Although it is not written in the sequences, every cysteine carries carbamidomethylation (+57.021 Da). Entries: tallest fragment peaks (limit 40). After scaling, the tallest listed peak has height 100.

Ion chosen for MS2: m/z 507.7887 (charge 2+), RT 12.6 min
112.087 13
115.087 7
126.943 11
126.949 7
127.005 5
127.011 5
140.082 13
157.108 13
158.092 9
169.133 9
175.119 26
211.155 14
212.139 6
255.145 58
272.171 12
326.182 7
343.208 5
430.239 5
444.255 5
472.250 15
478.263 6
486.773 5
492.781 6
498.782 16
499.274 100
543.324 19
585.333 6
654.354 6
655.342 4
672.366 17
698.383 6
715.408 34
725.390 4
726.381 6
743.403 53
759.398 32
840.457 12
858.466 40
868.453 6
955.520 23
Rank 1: RVSELSAPR
Posterior probability: 0.99
Other candidates: none
PTMs: none; Explained intensity: 80%; From protein: Mitochondrial carnitine/acylcarnitine carrier protein (SLC25A20, O43772); Protein positions: 203-211; Measured neutral mass: 1013.563 Da
Interpreted peaks: immonium R-NH3 (112.09); y1-H2O (157.11); y1-NH3 (158.09); y1 (175.12); y2-NH3 (255.15); y2 (272.17); b3-NH3 (326.18); b3 (343.21); y4 (430.24); a4 (444.26); b4 (472.25); precursor-H2O++ (498.78); precursor-NH3++ (499.27); y5 (543.32); b5 (585.33); b6-H2O (654.35); b6-NH3 (655.34); b6 (672.37); a7 (715.41); b7-H2O (725.39); b7-NH3 (726.38); b7 (743.40); y7 (759.40); b8 (840.46); y8 (858.47)

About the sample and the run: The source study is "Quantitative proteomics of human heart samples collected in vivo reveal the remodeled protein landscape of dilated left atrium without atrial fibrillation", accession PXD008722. In terms of species, the sample is from Homo sapiens. Recorded for this sample: material: right atrium biopsy; clinical group: mitral valve regurgitation; fraction: 11. Enzyme used for proteolysis: trypsin. Mass spectrometer Q Exactive, fragmentation HCD.